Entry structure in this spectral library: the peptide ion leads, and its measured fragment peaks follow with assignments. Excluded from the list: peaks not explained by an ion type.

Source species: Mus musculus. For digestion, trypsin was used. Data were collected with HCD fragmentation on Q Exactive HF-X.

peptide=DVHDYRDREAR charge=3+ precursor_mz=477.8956
```text
110.072 : 84% (imm H)
112.086 : 19% (imm R-NH3)
175.119 : 59% (y1)
187.108 : 100% (a2)
246.157 : 41% (y2)
266.154 : 32% (y4++)
334.148 : 14% (b3-H2O)
352.161 : 27% (b3)
375.199 : 9% (y3)
439.554 : 93% (y10+++)
532.250 : 34% (y8-NH3++)
600.783 : 36% (y9-NH3++)
```
Reliability: high, 99%

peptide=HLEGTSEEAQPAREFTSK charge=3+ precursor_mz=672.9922
```text
147.113 : 21% (y1)
223.155 : 92% (a2)
234.145 : 27% (y2)
251.150 : 100% (b2)
335.193 : 12% (y3)
362.182 : 25% (b3-H2O)
380.193 : 12% (b3)
442.193 : 9% (b8++)
468.250 : 20% (y8++)
482.261 : 8% (y4)
538.261 : 8% (b5)
567.798 : 11% (y10++)
754.336 : 28% (b7)
883.384 : 36% (b8)
883.913 : 76% (y16++)
935.495 : 99% (y8)
940.457 : 32% (y17++)
954.417 : 19% (b9)
1046.517 : 8% (y9-NH3)
1063.551 : 14% (y9)
1082.477 : 7% (b10)
1134.600 : 13% (y10)
```
Reliability: high, 99%

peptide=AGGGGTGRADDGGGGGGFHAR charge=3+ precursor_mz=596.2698
```text
129.066 : 71% (b2)
175.119 : 43% (y1)
186.088 : 22% (b3)
192.111 : 13% (y3++)
229.093 : 12% (int. GGGG)
246.156 : 30% (y2)
294.156 : 13% (y5++)
322.666 : 26% (y6++)
351.177 : 38% (y7++)
379.689 : 34% (y8++)
383.215 : 41% (y3)
408.199 : 24% (y9++)
436.711 : 20% (y10++)
587.307 : 53% (y5)
644.325 : 41% (y6)
693.818 : 39% (y15++)
701.347 : 41% (y7)
744.339 : 38% (y16++)
758.369 : 41% (y8)
772.850 : 57% (y17++)
801.363 : 59% (y18++)
829.873 : 100% (y19++)
858.383 : 100% (y20++)
872.408 : 44% (y10)
915.383 : 17% (b11)
972.407 : 11% (b12)
987.435 : 17% (y11)
```
Reliability: high, 99%